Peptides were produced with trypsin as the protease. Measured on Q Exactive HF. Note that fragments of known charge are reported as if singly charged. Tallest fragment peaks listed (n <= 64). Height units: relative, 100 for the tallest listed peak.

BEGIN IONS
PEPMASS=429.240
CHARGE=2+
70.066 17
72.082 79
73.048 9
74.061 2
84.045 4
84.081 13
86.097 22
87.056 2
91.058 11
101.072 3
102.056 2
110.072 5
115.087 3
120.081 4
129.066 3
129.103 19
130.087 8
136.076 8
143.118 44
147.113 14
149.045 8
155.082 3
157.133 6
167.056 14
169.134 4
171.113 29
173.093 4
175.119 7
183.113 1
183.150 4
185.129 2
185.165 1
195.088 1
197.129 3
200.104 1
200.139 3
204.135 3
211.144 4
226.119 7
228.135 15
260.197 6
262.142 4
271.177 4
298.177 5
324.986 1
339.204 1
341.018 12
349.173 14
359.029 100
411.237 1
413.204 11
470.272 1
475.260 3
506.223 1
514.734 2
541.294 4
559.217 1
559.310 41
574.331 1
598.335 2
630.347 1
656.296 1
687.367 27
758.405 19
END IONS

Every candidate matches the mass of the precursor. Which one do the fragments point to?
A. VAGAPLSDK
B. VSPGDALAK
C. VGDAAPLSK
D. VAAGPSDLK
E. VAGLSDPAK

Choose A, VAGAPLSDK.

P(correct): 0.99
Explained peaks:
imm(V) 72.082
a2 143.118
y5 559.310
b2 171.113
y7 687.367
imm(L/I) 86.097
y1-H2O 129.103
y8 758.405
imm(P) 70.066
b3 228.135
y1 147.113
y3 349.173
imm(K-NH3) 84.081
int PLSD 413.204
y1-NH3 130.087
int GAP 226.119
int PLS 298.177
int PL-CO 183.150
int PL 211.144
y2 262.142
y5-H2O 541.294
a3 200.139
int AG 129.066
int AG-CO 101.072
int GAPL 339.204
int AGA 200.104
y6 630.347